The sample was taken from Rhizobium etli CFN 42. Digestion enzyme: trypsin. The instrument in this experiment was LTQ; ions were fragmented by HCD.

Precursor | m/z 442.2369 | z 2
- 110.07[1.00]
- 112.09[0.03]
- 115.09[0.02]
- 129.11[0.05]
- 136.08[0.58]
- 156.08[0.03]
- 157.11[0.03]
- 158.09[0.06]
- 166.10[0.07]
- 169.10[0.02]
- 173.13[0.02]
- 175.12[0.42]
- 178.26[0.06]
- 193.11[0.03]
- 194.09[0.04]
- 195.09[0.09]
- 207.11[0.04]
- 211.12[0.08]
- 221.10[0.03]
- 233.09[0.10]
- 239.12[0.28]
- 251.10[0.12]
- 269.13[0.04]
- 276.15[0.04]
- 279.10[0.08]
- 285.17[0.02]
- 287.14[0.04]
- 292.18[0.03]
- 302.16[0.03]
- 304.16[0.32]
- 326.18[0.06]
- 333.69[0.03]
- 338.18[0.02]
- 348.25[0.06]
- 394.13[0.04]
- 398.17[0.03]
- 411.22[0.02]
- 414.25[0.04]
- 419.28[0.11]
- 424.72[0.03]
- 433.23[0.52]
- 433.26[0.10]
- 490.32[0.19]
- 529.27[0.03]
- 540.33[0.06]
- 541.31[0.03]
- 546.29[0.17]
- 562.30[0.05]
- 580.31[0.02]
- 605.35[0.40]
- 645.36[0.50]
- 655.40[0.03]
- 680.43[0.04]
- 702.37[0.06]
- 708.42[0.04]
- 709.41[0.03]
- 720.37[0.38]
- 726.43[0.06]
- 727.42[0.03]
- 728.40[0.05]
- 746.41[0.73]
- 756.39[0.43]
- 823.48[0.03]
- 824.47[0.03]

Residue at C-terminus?
R (arginine).

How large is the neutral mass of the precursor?
Multiplying (m/z − 1.00728) by 2 gives a neutral mass of 882.459 Da.

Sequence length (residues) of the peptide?
Its length is 7 residues.

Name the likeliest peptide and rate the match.
HTVLEER (almost certain, 99%)

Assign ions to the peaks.
H immonium	110.07
R-NH3 immonium	112.09
y1-H2O	157.11
y1-NH3	158.09
y1	175.12
a2	211.12
b2-H2O	221.10
b2	239.12
y2-NH3	287.14
y2	304.16
b3	338.18
precursor-H2O++	433.23
b4-H2O	433.26
y4-NH3	529.27
y4	546.29
b5-H2O	562.30
b5	580.31
y5	645.36
y6-H2O	728.40
y6	746.41
Apparently also in the isolation window: RALQAPAR (2+, m/z 441.77): y4 414.25, b5 540.33, y6 655.40, b7 708.42, y7 726.43